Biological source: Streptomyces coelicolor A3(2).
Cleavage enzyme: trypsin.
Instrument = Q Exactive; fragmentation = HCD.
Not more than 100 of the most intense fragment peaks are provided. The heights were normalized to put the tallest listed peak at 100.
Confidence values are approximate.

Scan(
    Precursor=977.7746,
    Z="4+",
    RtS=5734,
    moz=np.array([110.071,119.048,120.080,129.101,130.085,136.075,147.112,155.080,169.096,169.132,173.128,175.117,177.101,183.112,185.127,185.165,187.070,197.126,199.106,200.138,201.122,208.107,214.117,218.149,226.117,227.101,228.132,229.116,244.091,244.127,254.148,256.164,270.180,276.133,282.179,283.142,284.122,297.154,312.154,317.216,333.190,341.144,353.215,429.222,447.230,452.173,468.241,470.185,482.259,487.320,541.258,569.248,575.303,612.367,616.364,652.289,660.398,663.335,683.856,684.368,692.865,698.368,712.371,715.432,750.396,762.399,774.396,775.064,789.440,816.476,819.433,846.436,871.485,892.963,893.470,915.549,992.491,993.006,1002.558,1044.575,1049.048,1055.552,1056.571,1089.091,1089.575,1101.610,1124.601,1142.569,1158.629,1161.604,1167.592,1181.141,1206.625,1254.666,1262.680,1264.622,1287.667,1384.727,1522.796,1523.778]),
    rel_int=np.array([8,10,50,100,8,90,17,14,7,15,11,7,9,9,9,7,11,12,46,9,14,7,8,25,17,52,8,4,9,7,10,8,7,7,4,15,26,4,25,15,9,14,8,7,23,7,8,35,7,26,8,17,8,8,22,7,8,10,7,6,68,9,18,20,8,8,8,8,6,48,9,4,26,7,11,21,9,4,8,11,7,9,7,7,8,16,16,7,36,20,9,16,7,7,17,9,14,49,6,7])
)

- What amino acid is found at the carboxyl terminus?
  That is lysine (K).

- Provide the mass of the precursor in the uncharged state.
  The neutral mass is 3907.069 Da, from (m/z − 1.00728) × 4.

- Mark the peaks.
  147.112 y1 +K
218.149 y2 +A
317.216 y3 +V
487.320 y5 +GL
616.364 y6 +E
715.432 y7 +V
816.476 y8 +T
915.549 y9 +V
1044.575 y10 +E
1101.610 y11 +G
1158.629 y12 +G
1287.667 y13 +E
1384.727 y14 +P
692.865 y14++
774.396 y15++ +Y
333.190 b3 +GFK
447.230 b4 +N
712.371 b12++
1522.796 b13 +V
1089.091 b19++
1124.601 b20++ +A
1181.141 b21++ +L
1262.680 b22++ +Y
1254.666 b35+++
129.101 y1-H2O
130.085 y1-NH3
200.138 y2-H2O
201.122 y2-NH3
683.856 y14-H2O++
892.963 y18-H2O++
893.470 y18-NH3++
429.222 b4-H2O
177.101 a2
185.127 internal-LA
187.070 internal-EG
199.106 internal-PE-CO
214.117 internal-VN
227.101 internal-PE
228.132 internal-QV
229.116 internal-LD
244.091 internal-EGG
244.127 internal-DK
256.164 internal-LAA
270.180 internal-GLV
276.133 internal-FQ
284.122 internal-PEG
341.144 internal-PEGG
470.185 internal-PEGGE
120.080 F immonium
136.075 Y immonium

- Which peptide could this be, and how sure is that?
  GFKNPFKTEFQVVNLDKLAALYPEGGEVTVEGLVAK [0.99]